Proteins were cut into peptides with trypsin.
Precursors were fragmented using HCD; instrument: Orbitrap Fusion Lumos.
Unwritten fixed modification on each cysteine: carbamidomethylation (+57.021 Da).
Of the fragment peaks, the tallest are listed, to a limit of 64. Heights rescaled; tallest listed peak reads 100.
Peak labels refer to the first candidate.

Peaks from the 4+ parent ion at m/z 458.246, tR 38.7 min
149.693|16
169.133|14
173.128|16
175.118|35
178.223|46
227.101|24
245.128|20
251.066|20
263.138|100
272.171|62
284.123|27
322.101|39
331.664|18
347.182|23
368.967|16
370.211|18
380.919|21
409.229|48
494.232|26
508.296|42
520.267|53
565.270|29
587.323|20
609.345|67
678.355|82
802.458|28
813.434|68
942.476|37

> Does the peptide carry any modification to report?
No modification to report.

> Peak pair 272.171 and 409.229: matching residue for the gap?
Difference 137.058, in line with histidine (H) (residue mass 137.059).

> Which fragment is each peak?
175.118  y1 +R
272.171  y2 +P
409.229  y3 +H
508.296  y4 +V
609.345  y5 +T
813.434  y7 +GF
942.476  y8 +E
520.267  y9++ +P
347.182  y9+++
494.232  b5
678.355  b7 +LA
227.101  internal PE
284.123  internal PEG

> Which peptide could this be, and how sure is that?
#1 IGDAHLALPEGFTVHPR, high

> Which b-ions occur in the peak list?
b5 and b7.

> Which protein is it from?
Multifunctional 2-oxoglutarate metabolism enzyme (kgd, A0R2B1), residues 843 to 859.